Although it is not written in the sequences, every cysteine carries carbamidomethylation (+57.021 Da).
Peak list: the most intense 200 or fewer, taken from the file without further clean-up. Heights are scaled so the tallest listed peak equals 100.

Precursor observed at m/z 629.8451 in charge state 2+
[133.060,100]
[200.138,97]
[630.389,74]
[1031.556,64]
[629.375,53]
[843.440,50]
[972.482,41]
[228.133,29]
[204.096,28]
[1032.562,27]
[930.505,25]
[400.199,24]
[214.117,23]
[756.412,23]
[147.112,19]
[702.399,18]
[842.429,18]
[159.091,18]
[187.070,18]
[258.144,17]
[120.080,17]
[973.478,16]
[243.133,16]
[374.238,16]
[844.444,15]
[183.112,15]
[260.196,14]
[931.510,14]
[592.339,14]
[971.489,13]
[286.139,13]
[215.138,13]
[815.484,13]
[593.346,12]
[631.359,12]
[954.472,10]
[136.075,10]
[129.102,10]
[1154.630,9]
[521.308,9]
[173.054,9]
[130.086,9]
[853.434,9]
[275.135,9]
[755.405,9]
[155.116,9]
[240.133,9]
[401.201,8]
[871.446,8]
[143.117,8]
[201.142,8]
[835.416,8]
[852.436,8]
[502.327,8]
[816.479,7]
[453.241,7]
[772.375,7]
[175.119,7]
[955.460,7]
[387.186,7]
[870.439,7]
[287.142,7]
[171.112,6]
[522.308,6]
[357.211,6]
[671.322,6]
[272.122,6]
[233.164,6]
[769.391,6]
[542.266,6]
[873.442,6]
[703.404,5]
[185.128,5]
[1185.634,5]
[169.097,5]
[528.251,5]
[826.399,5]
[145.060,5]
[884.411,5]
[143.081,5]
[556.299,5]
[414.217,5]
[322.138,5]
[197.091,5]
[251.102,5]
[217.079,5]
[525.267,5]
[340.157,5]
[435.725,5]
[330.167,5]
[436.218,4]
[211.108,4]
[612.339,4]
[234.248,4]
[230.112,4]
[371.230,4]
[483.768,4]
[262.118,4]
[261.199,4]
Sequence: NLTDLAELEIK 99%
Modifications: none
Formula: C55H95N13O20
Cleavages seen: 6 of 10
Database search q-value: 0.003
Organism: Caenorhabditis elegans
Precursor neutral mass: 1257.676 Da
Peak identities: a2 (200.138), y9 (1031.556), b2 (228.133), y9 M+1 (1032.562), y8 (930.505), y1 (147.112), y6 (702.399), y2 (260.196), y8 M+1 (931.510), y7 (815.484), y1-H2O (129.102), y1-NH3 (130.086), b8-NH3 (853.434), internal-TDLA (401.201), a2 M+1 (201.142), b8-H2O (852.436), y6 M+1 (703.404), internal-LTD (330.167), b2-NH3 (211.108), y3-H2O (371.230), y2 M+1 (261.199)

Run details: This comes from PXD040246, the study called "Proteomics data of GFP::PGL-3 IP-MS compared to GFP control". Species sampled: Caenorhabditis elegans. Recorded for this sample: material: embryos; treatment: heat stress (26 °C); extract: GFP-Trap immunoprecipitation. Digestion was done with trypsin. MS/MS on Orbitrap Exploris 480, fragmentation by HCD.